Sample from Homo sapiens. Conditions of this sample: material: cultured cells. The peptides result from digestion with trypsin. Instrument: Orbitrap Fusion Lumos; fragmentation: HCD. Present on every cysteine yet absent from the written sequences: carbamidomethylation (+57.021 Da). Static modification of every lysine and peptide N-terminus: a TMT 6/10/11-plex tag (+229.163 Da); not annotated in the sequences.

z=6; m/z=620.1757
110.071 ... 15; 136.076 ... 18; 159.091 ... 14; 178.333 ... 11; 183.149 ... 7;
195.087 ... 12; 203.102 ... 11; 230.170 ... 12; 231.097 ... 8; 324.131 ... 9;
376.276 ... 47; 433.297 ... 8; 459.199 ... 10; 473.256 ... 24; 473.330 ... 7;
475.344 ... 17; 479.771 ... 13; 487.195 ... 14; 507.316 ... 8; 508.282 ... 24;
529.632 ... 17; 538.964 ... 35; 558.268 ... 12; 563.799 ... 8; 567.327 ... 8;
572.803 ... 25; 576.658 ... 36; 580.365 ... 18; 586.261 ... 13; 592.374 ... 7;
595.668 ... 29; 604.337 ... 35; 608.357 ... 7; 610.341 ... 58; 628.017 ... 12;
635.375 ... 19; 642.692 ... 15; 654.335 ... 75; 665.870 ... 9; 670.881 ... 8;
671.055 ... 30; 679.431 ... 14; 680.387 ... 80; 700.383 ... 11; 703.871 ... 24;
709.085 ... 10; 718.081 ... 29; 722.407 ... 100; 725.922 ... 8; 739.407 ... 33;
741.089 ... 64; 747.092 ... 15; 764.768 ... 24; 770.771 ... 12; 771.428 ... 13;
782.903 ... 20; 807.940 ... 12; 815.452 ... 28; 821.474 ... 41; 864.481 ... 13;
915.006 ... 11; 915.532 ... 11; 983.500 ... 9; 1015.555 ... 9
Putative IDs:
* GADINAPDKHHITPLLSAVYEGHVSCVK (0.99)
PTMs: only the fixed ones; Elemental formula: C157[13C]12H270N41[15N]3O47S; Mass error: -0.5 ppm; Matched intensity: 68%; Cleavages seen: 23 of 27; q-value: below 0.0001; Species: Homo sapiens; Stretches of unproven order: G1-D3, I4-N5, P7-D8
Matched peaks:
376.276 y1
475.344 y2
635.375 y3
722.407 y4
821.474 y5
479.771 y6^2
1015.555 y7
508.282 y7^2
572.803 y8^2
654.335 y9^2
703.871 y10^2
782.903 y12^2
473.256 b3
700.383 b5
771.428 b6
983.500 b8
670.881 b9^2
739.407 b10^2
807.940 b11^2
538.964 b11^3
864.481 b12^2
576.658 b12^3
915.006 b13^2
610.341 b13^3
642.692 b14^3
680.387 b15^3
718.081 b16^3
747.092 b17^3
770.771 b18^3
563.799 y8-18^2
195.087 int GH
324.131 int EGH
487.195 int YEGH
110.071 Imm-H
136.076 Imm-Y
230.170 tag ion